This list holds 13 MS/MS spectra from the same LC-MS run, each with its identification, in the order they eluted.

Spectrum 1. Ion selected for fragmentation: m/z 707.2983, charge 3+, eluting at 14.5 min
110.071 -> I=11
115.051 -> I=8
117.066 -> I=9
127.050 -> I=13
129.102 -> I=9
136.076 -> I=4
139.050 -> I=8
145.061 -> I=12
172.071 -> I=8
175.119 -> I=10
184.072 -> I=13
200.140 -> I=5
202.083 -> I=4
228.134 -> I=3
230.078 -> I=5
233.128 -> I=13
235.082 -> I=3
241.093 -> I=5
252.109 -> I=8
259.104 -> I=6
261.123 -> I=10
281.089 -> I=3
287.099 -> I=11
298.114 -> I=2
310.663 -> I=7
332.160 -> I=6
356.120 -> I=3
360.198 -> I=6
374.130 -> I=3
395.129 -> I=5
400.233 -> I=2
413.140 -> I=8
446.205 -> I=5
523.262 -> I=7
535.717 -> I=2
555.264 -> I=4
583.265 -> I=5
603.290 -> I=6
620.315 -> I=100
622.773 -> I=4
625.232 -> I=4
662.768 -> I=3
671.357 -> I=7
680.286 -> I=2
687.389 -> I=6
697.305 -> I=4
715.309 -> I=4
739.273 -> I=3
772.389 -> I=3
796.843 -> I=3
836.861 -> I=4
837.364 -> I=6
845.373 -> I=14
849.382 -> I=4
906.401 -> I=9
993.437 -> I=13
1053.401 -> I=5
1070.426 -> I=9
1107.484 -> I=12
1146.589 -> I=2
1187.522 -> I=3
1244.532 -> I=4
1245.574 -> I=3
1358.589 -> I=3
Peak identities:
175.119 → y(1) +R
360.198 → y(3) +AN
523.262 → y(4) +Y
620.315 → y(5) +P
310.663 → y(5) 2+
849.382 → y(8) +GGD
906.401 → y(9) +G
993.437 → y(10) +S
1107.484 → y(11) +N
1244.532 → y(12) +H
622.773 → y(12) 2+
1358.589 → y(13) +N
715.309 → y(14) 2+ +A
796.843 → y(15) 2+ +Y
845.373 → y(16) 2+ +P
145.061 → b(2) +GS
202.083 → b(3) +G
259.104 → b(4) +G
603.290 → y(5)-NH3
836.861 → y(16)-NH3 2+
127.050 → b(2)-H2O
184.072 → b(3)-H2O
241.093 → b(4)-H2O
298.114 → b(5)-H2O
413.140 → b(6)-H2O
117.066 → a(2)
115.051 → int(GG)
172.071 → int(GGG)
230.078 → int(GGD)
233.128 → int(PY-CO)
252.109 → int(NH)
261.123 → int(PY)
287.099 → int(GGGD)
332.160 → int(PYA)
446.205 → int(PYAN)
583.265 → int(PYANH)
697.305 → int(PYANHN)
110.071 → imm. H
136.076 → imm. Y
837.364 → y(16)-NH3 2+ isotope
Top hit: GSGGGDPYANHNSGGGDPYANR
Reliability: secure, 99%

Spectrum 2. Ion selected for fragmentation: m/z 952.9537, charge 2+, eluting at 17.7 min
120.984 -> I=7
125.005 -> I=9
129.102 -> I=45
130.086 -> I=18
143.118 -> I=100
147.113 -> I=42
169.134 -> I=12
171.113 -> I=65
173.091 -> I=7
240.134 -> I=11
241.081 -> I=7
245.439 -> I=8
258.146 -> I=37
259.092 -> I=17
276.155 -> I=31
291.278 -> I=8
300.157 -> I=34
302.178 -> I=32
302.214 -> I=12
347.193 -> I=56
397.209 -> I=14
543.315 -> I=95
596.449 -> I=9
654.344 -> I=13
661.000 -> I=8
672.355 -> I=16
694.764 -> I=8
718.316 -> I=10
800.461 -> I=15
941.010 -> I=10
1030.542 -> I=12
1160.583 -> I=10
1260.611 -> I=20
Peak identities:
147.113 → y(1) +K
276.155 → y(2) +E
347.193 → y(3) +A
543.315 → y(5) +PV
672.355 → y(6) +E
800.461 → y(7) +K
1030.542 → y(9) +TE
171.113 → b(2) +GL
300.157 → b(3) +E
129.102 → y(1)-H2O
130.086 → y(1)-NH3
258.146 → y(2)-H2O
654.344 → y(6)-H2O
143.118 → a(2)
241.081 → int(EE-H2O)
259.092 → int(EE)
397.209 → int(EPVA)
Top hit: GLEEDTTETEKEPVAEK
Reliability: secure, 99%

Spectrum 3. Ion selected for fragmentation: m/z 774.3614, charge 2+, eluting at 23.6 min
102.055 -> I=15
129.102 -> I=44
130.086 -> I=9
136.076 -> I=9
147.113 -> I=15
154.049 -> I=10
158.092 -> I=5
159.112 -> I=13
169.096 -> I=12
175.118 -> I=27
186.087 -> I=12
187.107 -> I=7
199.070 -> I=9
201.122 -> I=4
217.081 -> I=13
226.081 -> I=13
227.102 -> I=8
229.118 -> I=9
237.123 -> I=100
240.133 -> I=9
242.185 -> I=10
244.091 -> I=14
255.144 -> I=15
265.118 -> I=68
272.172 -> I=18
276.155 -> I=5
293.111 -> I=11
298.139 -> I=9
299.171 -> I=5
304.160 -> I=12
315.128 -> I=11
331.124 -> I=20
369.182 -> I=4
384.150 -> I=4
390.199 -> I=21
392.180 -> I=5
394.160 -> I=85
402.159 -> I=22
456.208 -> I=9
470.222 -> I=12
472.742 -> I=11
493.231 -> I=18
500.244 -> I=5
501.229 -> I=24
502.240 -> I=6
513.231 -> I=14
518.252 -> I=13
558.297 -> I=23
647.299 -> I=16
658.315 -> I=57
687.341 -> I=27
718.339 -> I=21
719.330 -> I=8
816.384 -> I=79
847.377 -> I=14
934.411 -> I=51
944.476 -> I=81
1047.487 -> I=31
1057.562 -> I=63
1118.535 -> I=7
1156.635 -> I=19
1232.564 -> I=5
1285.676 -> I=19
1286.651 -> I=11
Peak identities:
147.113 → y(1) +K
276.155 → y(2) +E
390.199 → y(3) +N
518.252 → y(4) +Q
647.299 → y(5) +E
718.339 → y(6) +A
847.377 → y(7) +E
934.411 → y(8) +S
1047.487 → y(9) +L
1118.535 → y(10) +A
1232.564 → y(11) +N
187.107 → b(2) +VS
501.229 → b(5) +ENA
129.102 → y(1)-H2O
130.086 → y(1)-NH3
500.244 → y(4)-H2O
169.096 → b(2)-H2O
298.139 → b(3)-H2O
159.112 → a(2)
299.171 → int(NAL)
315.128 → int(ENA)
331.124 → int(SEN)
402.159 → int(SENA)
102.055 → imm. E
Top hit: VSENALSEAEQNEK
Reliability: secure, 99%

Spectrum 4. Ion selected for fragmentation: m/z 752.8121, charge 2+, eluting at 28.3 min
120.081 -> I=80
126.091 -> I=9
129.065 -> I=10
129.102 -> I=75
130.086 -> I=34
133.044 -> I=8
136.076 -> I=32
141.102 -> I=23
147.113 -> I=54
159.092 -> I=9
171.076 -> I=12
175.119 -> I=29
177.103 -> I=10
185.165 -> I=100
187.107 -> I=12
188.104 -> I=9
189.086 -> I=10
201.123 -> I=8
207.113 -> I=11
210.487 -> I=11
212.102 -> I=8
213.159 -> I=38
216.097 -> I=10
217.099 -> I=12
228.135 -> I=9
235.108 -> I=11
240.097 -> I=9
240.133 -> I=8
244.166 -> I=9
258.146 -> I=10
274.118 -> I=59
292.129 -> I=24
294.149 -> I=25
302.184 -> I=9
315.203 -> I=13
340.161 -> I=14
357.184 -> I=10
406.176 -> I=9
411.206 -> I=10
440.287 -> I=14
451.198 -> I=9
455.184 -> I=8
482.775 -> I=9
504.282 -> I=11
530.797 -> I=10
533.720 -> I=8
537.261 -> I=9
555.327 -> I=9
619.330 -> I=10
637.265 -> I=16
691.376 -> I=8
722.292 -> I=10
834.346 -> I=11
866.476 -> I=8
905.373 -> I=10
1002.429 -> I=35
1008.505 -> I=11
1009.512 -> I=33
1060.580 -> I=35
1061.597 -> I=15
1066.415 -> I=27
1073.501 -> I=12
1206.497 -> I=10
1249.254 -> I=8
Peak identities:
147.113 → y(1) +K
451.198 → y(4) +SGC[Carbamidomethyl]
637.265 → y(6) +GE
1066.415 → y(10)
533.720 → y(10) 2+
235.108 → b(2) +FS
292.129 → b(3) +G
129.102 → y(1)-H2O
130.086 → y(1)-NH3
834.346 → y(8)-CH4SO
1002.429 → y(10)-CH4SO
217.099 → b(2)-H2O
274.118 → b(3)-H2O
207.113 → a(2)
120.081 → imm. F
133.044 → imm. C(cam)
Top hit: FSGFPANM[Oxidation]GESGC[Carbamidomethyl]K
Reliability: probable, 90%

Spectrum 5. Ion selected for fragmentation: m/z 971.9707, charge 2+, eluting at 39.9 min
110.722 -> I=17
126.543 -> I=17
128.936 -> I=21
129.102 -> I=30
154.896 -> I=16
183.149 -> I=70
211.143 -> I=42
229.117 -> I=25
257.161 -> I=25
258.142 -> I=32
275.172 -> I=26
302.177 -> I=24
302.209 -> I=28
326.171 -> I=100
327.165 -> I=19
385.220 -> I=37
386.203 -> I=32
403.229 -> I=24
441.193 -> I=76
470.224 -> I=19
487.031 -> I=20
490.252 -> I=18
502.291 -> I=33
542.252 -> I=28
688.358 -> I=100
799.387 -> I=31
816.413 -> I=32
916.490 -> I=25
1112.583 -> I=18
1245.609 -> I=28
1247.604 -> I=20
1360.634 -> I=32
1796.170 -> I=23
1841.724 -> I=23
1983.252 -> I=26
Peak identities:
275.172 → y(2) +QK
403.229 → y(3) +Q
502.291 → y(4) +V
688.358 → y(6) +GE
816.413 → y(7) +Q
1245.609 → y(11)
1360.634 → y(12) +D
229.117 → b(2) +ID
470.224 → b(5) +GSP
129.102 → y(1)-H2O
257.161 → y(2)-H2O
385.220 → y(3)-H2O
386.203 → y(3)-NH3
799.387 → y(7)-NH3
1112.583 → y(10)-H2O
258.142 → a(3)
326.171 → int(PLD)
441.193 → int(PLDD)
Top hit: IDGSPLDDTNVQGEVQQK
Reliability: secure, 99%

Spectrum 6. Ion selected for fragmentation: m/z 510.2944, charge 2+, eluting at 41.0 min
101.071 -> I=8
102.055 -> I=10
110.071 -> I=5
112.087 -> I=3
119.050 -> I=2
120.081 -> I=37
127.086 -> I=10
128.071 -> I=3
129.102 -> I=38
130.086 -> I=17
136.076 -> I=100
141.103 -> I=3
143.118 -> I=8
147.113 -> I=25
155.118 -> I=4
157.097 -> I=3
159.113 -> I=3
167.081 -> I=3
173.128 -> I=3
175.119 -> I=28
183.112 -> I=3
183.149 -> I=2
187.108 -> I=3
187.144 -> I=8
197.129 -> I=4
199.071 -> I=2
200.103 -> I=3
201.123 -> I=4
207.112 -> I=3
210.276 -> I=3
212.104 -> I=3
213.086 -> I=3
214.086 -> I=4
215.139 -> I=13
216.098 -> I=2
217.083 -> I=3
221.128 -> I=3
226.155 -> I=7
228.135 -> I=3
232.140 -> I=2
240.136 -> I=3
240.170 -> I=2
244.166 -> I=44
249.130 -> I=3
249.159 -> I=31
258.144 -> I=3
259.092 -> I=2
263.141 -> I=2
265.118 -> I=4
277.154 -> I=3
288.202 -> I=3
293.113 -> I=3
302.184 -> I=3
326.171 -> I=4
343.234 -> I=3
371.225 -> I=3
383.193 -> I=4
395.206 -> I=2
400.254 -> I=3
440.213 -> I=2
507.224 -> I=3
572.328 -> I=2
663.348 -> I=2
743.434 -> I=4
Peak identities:
147.113 → y(1) +K
244.166 → y(2) +P
343.234 → y(3) +V
400.254 → y(4) +G
743.434 → y(7) +ETL
277.154 → b(2) +LY
129.102 → y(1)-H2O
130.086 → y(1)-NH3
226.155 → y(2)-H2O
249.159 → a(2)
157.097 → int(GV)
187.144 → int(TL-CO)
197.129 → int(VP)
215.139 → int(TL)
265.118 → int(YE-CO)
293.113 → int(YE)
102.055 → imm. E
136.076 → imm. Y
Top hit: LYETLGVPK
Reliability: probable, 95%

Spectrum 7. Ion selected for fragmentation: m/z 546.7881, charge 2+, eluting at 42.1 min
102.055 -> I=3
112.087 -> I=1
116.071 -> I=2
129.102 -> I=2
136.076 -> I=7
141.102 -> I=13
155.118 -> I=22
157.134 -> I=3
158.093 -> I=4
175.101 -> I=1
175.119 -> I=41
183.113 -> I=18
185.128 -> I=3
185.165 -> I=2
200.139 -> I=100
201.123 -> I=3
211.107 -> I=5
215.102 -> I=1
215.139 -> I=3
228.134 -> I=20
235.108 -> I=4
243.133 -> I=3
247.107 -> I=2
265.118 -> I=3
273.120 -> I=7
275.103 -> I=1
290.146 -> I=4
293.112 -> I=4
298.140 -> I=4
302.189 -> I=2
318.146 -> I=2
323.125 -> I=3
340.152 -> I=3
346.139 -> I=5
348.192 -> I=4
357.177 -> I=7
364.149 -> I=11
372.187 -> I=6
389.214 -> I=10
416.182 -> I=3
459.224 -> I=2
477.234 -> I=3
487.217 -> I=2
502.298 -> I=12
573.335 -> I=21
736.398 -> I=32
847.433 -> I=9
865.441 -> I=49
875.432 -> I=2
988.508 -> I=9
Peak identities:
175.119 → y(1) +R
290.146 → y(2) +D
389.214 → y(3) +V
502.298 → y(4) +I
573.335 → y(5) +A
736.398 → y(6) +Y
865.441 → y(7) +E
228.134 → b(2) +NI
357.177 → b(3) +E
158.093 → y(1)-NH3
273.120 → y(2)-NH3
372.187 → y(3)-NH3
847.433 → y(7)-H2O
211.107 → b(2)-NH3
340.152 → b(3)-NH3
200.139 → a(2)
157.134 → int(AI-CO)
185.128 → int(AI)
215.102 → int(VD)
215.139 → int(IE-CO)
235.108 → int(YA)
243.133 → int(IE)
265.118 → int(EY-CO)
275.103 → int(EY-H2O)
293.112 → int(EY)
346.139 → int(EYA-H2O)
348.192 → int(YAI)
364.149 → int(EYA)
477.234 → int(IEYA)
102.055 → imm. E
112.087 → imm. R-NH3
136.076 → imm. Y
Top hit: NIEYAIVDR
Reliability: secure, 99%

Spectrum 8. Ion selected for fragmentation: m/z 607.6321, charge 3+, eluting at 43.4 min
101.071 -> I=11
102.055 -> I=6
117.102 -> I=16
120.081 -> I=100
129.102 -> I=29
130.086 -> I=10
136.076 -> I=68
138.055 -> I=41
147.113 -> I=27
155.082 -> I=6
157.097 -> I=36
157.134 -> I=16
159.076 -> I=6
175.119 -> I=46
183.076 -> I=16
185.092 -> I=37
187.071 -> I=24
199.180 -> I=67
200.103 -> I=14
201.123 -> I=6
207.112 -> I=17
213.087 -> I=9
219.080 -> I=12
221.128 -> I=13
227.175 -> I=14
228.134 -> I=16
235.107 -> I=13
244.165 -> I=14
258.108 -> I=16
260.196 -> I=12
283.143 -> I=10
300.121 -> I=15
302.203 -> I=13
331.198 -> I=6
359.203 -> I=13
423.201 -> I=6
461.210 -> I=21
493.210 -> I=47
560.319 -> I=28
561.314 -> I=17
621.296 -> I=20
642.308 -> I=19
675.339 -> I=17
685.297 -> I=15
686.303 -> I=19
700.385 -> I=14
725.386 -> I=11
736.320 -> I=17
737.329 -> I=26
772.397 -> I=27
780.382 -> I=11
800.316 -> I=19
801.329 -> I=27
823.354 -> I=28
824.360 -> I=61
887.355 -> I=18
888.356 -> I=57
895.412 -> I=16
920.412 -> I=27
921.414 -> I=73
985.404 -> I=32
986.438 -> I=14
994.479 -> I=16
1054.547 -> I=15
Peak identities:
147.113 → y(1) +K
244.165 → y(2) +P
331.198 → y(3) +S
725.386 → y(7)
1054.547 → y(10) +DTL
200.103 → b(2) +AQ
129.102 → y(1)-H2O
130.086 → y(1)-NH3
157.097 → y(3)-H2O 2+
183.076 → b(2)-NH3
737.329 → b(14)-NH3 2+
258.108 → int(DAA)
101.071 → imm. Q
120.081 → imm. F
136.076 → imm. Y
Top hit: AQDAAYFDTLGTVHSPK
Reliability: probable, 90%

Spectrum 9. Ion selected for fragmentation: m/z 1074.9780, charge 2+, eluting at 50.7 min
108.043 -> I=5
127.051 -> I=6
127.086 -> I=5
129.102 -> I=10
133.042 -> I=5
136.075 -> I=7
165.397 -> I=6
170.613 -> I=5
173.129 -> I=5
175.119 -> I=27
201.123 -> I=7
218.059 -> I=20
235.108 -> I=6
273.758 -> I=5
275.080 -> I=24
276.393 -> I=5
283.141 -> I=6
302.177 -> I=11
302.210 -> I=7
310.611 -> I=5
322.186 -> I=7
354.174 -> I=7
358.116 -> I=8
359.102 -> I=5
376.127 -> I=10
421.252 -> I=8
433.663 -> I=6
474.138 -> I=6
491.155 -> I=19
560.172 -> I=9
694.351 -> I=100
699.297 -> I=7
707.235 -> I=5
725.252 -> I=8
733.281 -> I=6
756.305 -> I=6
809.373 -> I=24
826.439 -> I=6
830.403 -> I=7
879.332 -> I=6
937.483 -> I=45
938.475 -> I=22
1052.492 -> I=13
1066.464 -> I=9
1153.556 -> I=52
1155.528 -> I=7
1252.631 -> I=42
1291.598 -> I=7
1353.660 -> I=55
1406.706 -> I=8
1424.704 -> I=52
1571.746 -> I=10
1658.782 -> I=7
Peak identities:
175.119 → y(1) +R
322.186 → y(2) +F
421.252 → y(3) +V
694.351 → y(6) +GSE
809.373 → y(7) +D
937.483 → y(8) +K
1052.492 → y(9) +D
1153.556 → y(10) +T
1252.631 → y(11) +V
1353.660 → y(12) +T
1424.704 → y(13) +A
1571.746 → y(14) +F
1658.782 → y(15) +S
218.059 → b(2) +C[Carbamidomethyl]G
275.080 → b(3) +G
376.127 → b(4) +T
491.155 → b(5) +D
725.252 → b(7) +SF
1406.706 → y(13)-H2O
358.116 → b(4)-H2O
560.172 → b(6)-H2O
707.235 → b(7)-H2O
879.332 → b(9)-H2O
133.042 → a(1)
1066.464 → p-NH3 2+
173.129 → int(TV-CO)
201.123 → int(TV)
235.108 → int(SF)
Top hit: C[Carbamidomethyl]GGTDSFATVTDKDGSEVFR
Reliability: secure, 99%

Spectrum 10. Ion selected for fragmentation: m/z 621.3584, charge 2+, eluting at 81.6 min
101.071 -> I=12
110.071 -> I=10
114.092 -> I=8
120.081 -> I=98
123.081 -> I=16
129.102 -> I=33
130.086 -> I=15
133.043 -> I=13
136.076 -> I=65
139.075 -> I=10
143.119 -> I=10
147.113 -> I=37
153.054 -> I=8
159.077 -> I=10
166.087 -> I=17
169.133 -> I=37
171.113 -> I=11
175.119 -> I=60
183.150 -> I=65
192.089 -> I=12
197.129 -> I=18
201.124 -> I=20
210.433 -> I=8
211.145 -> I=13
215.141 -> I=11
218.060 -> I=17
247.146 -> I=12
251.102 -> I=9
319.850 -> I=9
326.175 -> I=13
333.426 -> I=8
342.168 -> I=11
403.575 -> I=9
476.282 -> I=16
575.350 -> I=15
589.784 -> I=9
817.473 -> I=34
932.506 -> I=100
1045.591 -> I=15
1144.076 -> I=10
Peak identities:
175.119 → y(1) +R
476.282 → y(4) +STL
575.350 → y(5) +V
817.473 → y(7) +EL
932.506 → y(8) +D
1045.591 → y(9) +I
197.129 → b(2) +VP
169.133 → a(2)
Top hit: VPIDELVSTLR
Reliability: secure, 99%

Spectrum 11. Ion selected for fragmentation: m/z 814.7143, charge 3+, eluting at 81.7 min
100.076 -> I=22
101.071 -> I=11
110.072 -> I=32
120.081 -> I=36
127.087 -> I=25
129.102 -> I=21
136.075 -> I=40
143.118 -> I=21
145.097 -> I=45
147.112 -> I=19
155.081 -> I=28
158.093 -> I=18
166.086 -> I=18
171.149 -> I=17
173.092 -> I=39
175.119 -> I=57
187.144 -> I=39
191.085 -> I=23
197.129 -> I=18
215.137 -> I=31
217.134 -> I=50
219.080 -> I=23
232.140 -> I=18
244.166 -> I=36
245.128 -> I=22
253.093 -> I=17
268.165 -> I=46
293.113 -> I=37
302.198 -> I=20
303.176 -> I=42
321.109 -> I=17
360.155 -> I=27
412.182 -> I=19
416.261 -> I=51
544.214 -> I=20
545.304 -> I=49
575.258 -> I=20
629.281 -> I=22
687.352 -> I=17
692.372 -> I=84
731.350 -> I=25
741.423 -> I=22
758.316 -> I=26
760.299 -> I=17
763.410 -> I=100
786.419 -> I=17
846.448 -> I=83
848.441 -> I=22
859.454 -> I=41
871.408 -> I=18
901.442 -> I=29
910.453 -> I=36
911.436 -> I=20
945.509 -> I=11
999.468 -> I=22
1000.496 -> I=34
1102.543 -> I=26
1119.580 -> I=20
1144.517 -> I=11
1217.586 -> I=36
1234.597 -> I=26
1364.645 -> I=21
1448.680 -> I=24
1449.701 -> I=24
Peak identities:
175.119 → y(1) +R
232.140 → y(2) +G
303.176 → y(3) +A
416.261 → y(4) +I
545.304 → y(5) +E
692.372 → y(6) +F
763.410 → y(7) +A
910.453 → y(8) +M[Oxidation]
173.092 → b(2) +AT
1144.517 → b(11)
158.093 → y(1)-NH3
846.448 → y(8)-CH4SO
945.509 → y(9)-CH4SO
1119.580 → y(11)-CH4SO
155.081 → b(2)-H2O
268.165 → b(3)-H2O
145.097 → a(2)
110.072 → imm. H
120.081 → imm. F
136.075 → imm. Y
Top hit: ATLTDGAYHDVDSSVM[Oxidation]AFEIAGR
Reliability: probable, 90%

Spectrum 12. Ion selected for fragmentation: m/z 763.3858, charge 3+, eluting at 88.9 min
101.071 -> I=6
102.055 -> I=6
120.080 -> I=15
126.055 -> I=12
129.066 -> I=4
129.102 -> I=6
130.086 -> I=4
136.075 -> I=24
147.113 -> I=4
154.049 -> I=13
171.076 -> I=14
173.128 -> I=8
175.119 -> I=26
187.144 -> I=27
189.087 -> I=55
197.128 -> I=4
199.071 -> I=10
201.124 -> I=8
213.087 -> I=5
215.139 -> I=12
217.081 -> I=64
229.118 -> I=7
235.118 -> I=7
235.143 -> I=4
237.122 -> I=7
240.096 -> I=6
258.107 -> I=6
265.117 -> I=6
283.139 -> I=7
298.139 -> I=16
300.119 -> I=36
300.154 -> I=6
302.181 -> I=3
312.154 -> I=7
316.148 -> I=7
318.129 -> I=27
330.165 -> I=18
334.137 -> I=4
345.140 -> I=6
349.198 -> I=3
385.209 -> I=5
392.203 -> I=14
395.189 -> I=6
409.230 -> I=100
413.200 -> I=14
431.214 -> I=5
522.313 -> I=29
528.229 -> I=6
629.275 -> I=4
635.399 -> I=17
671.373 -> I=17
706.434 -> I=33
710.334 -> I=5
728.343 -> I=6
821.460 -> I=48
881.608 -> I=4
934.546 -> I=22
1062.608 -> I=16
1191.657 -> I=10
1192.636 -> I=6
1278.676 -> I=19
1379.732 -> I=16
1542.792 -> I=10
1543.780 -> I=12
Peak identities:
175.119 → y(1) +R
409.230 → y(3) +PH
522.313 → y(4) +L
635.399 → y(5) +L
706.434 → y(6) +A
821.460 → y(7) +D
934.546 → y(8) +I
1062.608 → y(9) +Q
1191.657 → y(10) +E
1278.676 → y(11) +S
1379.732 → y(12) +T
1542.792 → y(13) +Y
217.081 → b(2) +SE
318.129 → b(3) +T
431.214 → b(4) +L
392.203 → y(3)-NH3
199.071 → b(2)-H2O
300.119 → b(3)-H2O
413.200 → b(4)-H2O
528.229 → b(5)-H2O
629.275 → b(6)-H2O
728.343 → b(7)-H2O
189.087 → a(2)
173.128 → int(TV-CO)
187.144 → int(TL-CO)
197.128 → int(TL-H2O)
201.124 → int(TV)
215.139 → int(TL)
229.118 → int(LD)
235.118 → int(PH)
237.122 → int(YT-CO)
240.096 → int(EQ-H2O)
258.107 → int(EQ)
265.117 → int(YT)
298.139 → int(DTV-H2O)
300.154 → int(IDA)
312.154 → int(TLD-H2O)
316.148 → int(DTV)
330.165 → int(TLD)
345.140 → int(SEQ)
101.071 → imm. Q
102.055 → imm. E
136.075 → imm. Y
Top hit: SETLDTVYTSEQIDALLPHR
Reliability: secure, 99%

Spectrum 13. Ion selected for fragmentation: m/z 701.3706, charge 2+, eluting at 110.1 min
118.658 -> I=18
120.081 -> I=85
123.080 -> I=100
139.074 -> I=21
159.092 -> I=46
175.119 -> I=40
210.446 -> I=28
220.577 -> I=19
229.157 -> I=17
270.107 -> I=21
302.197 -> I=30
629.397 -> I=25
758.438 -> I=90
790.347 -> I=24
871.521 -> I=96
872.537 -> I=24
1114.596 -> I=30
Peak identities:
175.119 → y(1) +R
629.397 → y(5)
758.438 → y(6) +E
871.521 → y(7) +L
270.107 → b(3)-H2O
159.092 → imm. W
Top hit: EGTGWLEDILIR
Reliability: probable, 90%

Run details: The material is from Phaeodactylum tricornutum. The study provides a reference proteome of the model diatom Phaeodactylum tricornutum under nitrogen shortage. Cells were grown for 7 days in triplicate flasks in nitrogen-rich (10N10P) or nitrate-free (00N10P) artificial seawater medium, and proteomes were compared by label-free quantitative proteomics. 20 µg protein stacked in NuPAGE gel, in-gel trypsin digestion, tip-based strong cation exchange into 4 fractions, C18 desalting; nanoLC (Reprosil C18, 140 min gradient) on Q Exactive HF, data-dependent MS/MS. Experimental condition: strain: Pt1 CCMP2561; material: cells; time: 7 days. The proteins underwent trypsin digestion. Instrument: Q Exactive HF (fragmentation by HCD).